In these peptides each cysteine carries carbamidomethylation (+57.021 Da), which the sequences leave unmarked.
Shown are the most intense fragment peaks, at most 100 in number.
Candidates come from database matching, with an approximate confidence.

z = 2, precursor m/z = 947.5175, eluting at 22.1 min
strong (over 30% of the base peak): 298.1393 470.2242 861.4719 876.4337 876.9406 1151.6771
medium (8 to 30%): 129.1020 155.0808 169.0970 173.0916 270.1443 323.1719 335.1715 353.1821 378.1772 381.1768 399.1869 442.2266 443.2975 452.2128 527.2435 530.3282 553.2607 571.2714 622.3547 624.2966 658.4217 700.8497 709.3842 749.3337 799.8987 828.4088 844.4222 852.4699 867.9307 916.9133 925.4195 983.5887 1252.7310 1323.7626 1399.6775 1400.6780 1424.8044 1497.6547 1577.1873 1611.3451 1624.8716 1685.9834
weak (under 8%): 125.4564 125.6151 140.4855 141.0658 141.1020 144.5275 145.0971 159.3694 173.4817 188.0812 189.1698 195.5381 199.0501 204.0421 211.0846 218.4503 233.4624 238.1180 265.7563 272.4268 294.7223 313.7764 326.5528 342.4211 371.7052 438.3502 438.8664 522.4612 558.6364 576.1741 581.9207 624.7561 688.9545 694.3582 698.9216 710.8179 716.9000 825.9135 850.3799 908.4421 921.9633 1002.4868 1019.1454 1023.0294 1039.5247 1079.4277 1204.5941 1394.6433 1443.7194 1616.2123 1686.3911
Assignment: TAPAETATPAPVEKSPAKK
How sure: 98%
Could also be: none in contention
Molecular formula: C83H140N22O28
Monoisotopic mass: 1893.0207 Da
Explained intensity: 45%
Bond coverage: 10 of 18
Measured neutral mass: 1893.020 Da
Ions assigned: 129.1020 -> y1-H2O, 145.0971 -> a2, 155.0808 -> b2-H2O, 173.0916 -> b2, 270.1443 -> b3, 298.1393 -> internal PAE, 323.1719 -> b4-H2O, 399.1869 -> internal PAET, 442.2266 -> a5, 443.2975 -> y4, 452.2128 -> b5-H2O, 470.2242 -> b5, 530.3282 -> y5, 553.2607 -> b6-H2O, 571.2714 -> b6, 622.3547 -> internal PAPVEK, 624.2966 -> b7-H2O, 658.4217 -> y6, 852.4699 -> y17-H2O++, 861.4719 -> y17++, 983.5887 -> y9, 1151.6771 -> y11, 1252.7310 -> y12, 1323.7626 -> y13, 1424.8044 -> y14

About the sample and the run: Biological source: Homo sapiens. Experimental condition: clinical group: histologically normal; time: fetal; material: testis; extract: basic reversed-phase peptide fractionation; method: basic reversed-phase fractionation, LTQ Orbitrap Elite; fraction: 05. Fragmentation | HCD.